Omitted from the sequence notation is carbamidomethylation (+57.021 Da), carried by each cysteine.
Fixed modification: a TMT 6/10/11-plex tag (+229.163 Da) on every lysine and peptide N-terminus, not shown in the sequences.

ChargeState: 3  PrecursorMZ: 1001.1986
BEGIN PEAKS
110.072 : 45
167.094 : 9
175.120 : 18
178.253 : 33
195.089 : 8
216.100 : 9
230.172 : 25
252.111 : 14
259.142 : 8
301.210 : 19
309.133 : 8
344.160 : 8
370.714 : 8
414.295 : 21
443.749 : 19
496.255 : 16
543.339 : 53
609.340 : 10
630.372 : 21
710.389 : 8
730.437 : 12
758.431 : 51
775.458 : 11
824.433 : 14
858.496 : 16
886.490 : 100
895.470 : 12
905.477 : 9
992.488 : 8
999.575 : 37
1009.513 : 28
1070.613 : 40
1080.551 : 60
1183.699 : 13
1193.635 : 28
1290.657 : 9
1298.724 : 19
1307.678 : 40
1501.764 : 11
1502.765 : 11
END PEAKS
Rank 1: ALESQQIALDTTGHNIANANTIGYTR [very high]
Modifications: only the fixed ones; Matched intensity: 91%; Source protein: Flagellar hook-associated protein 1 (flgK, B8FTW0); Species: Desulfitobacterium hafniense; Residues whose order the peaks leave open: G13-H14, G23-T25
Fragment ions: [(110.072, "immonium H"), (167.094, "int GH-CO"), (175.120, "y1"), (195.089, "int GH"), (216.100, "int SQ"), (230.172, "intact tag"), (252.111, "int HN"), (259.142, "y2-NH3"), (301.210, "b1"), (309.133, "int GHN"), (344.160, "int SQQ"), (414.295, "b2"), (496.255, "y4"), (543.339, "b3"), (609.340, "y5"), (630.372, "b4"), (710.389, "y6"), (730.437, "a5"), (758.431, "b5"), (824.433, "y7"), (858.496, "a6"), (886.490, "b6"), (895.470, "y8"), (992.488, "y9-NH3"), (999.575, "b7"), (1009.513, "y9"), (1070.613, "b8"), (1080.551, "y10"), (1183.699, "b9"), (1193.635, "y11"), (1290.657, "y12-NH3"), (1298.724, "b10"), (1307.678, "y12"), (1501.764, "y14"), (1502.765, "y14 isotope")]

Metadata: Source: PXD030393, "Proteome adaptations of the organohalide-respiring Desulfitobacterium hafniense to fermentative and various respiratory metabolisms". The biological source of the sample is Desulfitobacterium hafniense DCB-2. Conditions of this sample: strain: DCB-2; material: cells; extract: OFF-Gel peptide fraction; fraction: 05. Protein digestion was performed with trypsin. Peptides were fragmented with HCD and the spectra were recorded on Orbitrap Fusion Lumos.